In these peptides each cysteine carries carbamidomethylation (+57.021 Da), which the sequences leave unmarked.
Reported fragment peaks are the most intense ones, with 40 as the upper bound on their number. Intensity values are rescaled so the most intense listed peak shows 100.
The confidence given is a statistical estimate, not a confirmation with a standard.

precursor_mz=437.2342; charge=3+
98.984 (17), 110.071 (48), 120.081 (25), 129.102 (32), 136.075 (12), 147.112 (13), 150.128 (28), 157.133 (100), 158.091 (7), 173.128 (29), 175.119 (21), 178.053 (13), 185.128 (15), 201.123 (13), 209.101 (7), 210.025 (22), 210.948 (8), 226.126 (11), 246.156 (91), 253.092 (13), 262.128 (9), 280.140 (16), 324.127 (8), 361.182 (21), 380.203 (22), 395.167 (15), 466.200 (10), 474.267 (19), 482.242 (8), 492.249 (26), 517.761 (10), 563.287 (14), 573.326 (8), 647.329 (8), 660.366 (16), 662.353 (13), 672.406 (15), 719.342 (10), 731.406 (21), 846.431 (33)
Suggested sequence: AIAAHDASVIDAR 99%
Formula: C55H92N18O19
Monoisotopic mass: 1308.6786 Da
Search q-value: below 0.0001
Order not fixed by the main ion series: A1-I2, S8-V9
Fragment ions:
98.984 17 ?
110.071 48 imm H
120.081 25 ?
129.102 32 ?
136.075 12 ?
147.112 13 ?
150.128 28 ?
157.133 100 a2
158.091 7 y1-NH3
173.128 29 ?
175.119 21 y1
178.053 13 ?
185.128 15 b2
201.123 13 ?
209.101 7 int(AH)
210.025 22 ?
210.948 8 ?
226.126 11 ?
246.156 91 y2
253.092 13 int(HD)
262.128 9 ?
280.140 16 int(AAH)
324.127 8 ?
361.182 21 y3
380.203 22 ?
395.167 15 int(AAHD)
466.200 10 ?
474.267 19 y4
482.242 8 ?
492.249 26 y9^2
517.761 10 ?
563.287 14 y11^2
573.326 8 ?
647.329 8 ?
660.366 16 y6
662.353 13 ?
672.406 15 ?
719.342 10 b8-H2O
731.406 21 y7
846.431 33 y8

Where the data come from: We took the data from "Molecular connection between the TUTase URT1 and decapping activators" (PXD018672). Species of origin: Arabidopsis thaliana. Peptides were produced with trypsin as the protease.